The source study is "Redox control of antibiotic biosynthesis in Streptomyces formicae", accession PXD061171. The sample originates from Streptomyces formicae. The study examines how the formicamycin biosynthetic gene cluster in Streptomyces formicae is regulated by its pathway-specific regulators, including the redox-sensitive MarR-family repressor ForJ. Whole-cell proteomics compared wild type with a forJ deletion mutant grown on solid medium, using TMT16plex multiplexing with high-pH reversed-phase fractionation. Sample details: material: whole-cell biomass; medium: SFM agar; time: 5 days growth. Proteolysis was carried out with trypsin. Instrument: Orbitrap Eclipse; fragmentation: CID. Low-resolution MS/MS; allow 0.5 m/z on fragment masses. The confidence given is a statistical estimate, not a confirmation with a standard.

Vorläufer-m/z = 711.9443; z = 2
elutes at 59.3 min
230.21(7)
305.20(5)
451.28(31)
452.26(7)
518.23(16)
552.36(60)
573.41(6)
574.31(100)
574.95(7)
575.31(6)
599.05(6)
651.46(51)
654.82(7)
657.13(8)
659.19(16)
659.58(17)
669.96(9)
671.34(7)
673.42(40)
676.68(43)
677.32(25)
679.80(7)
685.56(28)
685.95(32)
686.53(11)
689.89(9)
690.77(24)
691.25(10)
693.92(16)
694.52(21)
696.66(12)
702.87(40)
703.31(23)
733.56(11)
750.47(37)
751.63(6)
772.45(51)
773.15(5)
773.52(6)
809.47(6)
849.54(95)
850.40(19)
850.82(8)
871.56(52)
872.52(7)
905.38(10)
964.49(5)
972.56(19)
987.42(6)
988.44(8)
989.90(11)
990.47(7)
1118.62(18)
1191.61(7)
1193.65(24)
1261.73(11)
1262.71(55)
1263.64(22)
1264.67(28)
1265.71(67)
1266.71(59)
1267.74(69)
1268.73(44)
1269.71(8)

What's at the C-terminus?
The residue is lysine (K).

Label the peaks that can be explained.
{"451.28": "y1", "452.26": "y1 13C", "552.36": "y2", "574.31": "b3", "651.46": "y3", "673.42": "b4", "702.87": "prec-H2O(2+)", "733.56": "y4-NH3", "750.47": "y4", "751.63": "y4 13C", "772.45": "b5", "849.54": "y5", "850.40": "y5 13C", "871.56": "b6", "872.52": "b6 13C", "964.49": "y6", "972.56": "b7"}

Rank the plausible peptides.
[+304.2071]-PGDVVVTK[+304.2071]
ID confidence: confident, 99%
Lower-ranked matches: n/a

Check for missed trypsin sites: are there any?
No, none.

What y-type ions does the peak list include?
y1, y2, y3, y4, y5 and y6.

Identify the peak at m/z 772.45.
You are looking at b5 at m/z 772.45, which corresponds to the first 5 residues (PGDVV), charge 1+.